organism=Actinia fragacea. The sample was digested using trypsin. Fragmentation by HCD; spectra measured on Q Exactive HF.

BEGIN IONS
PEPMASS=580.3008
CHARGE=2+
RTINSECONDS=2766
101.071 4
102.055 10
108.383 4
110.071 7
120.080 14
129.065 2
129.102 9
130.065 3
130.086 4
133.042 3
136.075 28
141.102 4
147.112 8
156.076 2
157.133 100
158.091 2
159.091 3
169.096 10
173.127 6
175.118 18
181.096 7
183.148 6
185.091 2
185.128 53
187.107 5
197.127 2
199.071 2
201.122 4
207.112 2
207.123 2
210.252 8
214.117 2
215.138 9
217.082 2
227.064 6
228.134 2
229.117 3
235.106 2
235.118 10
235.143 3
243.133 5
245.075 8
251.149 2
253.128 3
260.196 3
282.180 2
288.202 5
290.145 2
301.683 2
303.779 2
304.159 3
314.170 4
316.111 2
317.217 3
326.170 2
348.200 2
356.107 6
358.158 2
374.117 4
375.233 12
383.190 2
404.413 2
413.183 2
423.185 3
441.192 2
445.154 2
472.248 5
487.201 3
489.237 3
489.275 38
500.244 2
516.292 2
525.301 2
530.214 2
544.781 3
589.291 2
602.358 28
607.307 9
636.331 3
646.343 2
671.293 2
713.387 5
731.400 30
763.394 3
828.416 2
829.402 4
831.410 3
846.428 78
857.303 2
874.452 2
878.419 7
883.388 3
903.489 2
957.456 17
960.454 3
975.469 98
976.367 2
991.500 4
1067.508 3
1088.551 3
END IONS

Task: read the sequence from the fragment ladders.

The precursor m/z of 580.3008 at charge 2+ translates to a neutral mass of 1158.587 Da.

The y ladder begins at 19.018 (water plus a proton) and is read from the C-terminus:
y1 175.118: +156.100 = R
y2 288.202: +113.084 = L/I
y3 375.233: +87.031 = S
y4 489.275: +114.042 = N
y5 602.358: +113.083 = L/I
y6 731.400: +129.042 = E
y7 846.428: +115.028 = D
y8 975.469: +129.041 = E
y9 1088.551: +113.082 = L/I
From the end of the y ladder to the whole peptide (MH+): 71.04 = A

Reading from the N-terminal end, the b series starts at a proton (1.007):
b2 185.128: +184.121 = a gap, perhaps A + L/I
b3 314.170: +129.042 = E

Peptide: ALEDEINSLR | calculated mass: 1158.588 Da. The mass differences alone cannot distinguish L from I.

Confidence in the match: 99%
Explained peaks: 175.118: y1 | 288.202: y2 | 375.233: y3 | 489.275: y4 | 602.358: y5 | 301.683: y5++ | 731.400: y6 | 846.428: y7 | 975.469: y8 | 1088.551: y9 | 544.781: y9++ | 185.128: b2 | 314.170: b3 | 158.091: y1-NH3 | 472.248: y4-NH3 | 713.387: y6-H2O | 828.416: y7-H2O | 829.402: y7-NH3 | 957.456: y8-H2O | 157.133: a2 | 173.127: SL-CO internal | 201.122: SL internal | 215.138: LE-CO internal | 217.082: ED-CO internal | 227.064: ED-H2O internal | 228.134: IN internal | 243.133: LE internal | 245.075: ED internal | 356.107: EDE-H2O internal | 358.158: LED internal | 374.117: EDE internal | 487.201: LEDE internal | 102.055: imm(E)